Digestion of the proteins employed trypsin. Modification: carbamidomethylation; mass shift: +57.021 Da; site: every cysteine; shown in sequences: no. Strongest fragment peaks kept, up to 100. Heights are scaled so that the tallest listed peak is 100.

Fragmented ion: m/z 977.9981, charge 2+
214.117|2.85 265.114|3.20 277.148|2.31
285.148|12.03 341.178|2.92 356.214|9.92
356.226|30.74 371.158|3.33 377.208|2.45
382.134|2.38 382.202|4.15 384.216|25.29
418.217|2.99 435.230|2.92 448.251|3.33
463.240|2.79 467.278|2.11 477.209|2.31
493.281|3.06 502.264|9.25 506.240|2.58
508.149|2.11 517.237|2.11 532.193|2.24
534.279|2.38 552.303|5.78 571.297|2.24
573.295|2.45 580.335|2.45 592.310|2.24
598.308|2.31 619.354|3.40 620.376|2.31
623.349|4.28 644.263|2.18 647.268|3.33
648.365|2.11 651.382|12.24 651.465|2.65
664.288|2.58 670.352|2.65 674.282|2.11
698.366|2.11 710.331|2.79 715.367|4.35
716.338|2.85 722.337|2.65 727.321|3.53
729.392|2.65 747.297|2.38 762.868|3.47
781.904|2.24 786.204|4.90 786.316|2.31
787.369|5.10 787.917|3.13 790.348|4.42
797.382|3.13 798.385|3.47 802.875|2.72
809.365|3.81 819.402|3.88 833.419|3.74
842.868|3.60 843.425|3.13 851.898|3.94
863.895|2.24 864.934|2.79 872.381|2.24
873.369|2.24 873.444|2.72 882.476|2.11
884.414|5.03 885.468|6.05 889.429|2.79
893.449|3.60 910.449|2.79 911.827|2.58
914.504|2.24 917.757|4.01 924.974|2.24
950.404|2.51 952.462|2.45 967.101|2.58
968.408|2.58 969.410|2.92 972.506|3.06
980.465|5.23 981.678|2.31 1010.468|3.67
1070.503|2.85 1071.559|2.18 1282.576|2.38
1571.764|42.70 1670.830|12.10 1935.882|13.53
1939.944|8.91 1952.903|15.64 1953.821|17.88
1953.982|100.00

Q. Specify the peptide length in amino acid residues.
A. The peptide has 19 residues.

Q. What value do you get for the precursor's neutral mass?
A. M = (m/z − 1.00728) × 2 = 1953.982 Da.

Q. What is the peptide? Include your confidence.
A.
  AVNVPVAAYSVSGEYAMVK - 0.99

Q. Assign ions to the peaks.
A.
* 285.148 = b3
* 356.226 = a4
* 384.216 = b4
* 448.251 = y4
* 580.335 = b6
* 651.382 = b7
* 722.337 = y6-H2O
* 797.382 = y7
* 884.414 = y8
* 885.468 = b9
* 972.506 = b10
* 1070.503 = y10
* 1071.559 = b11
* 1571.764 = y15
* 1670.830 = y16

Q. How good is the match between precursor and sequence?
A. The theoretical m/z is 978.0008, which gives an error of -2.7 ppm.

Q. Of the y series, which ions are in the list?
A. y4, y7, y8, y10, y15 and y16.

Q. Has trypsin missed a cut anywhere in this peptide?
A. Missed cleavages: none.

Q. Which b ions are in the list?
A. b3, b4, b6, b7, b9, b10 and b11.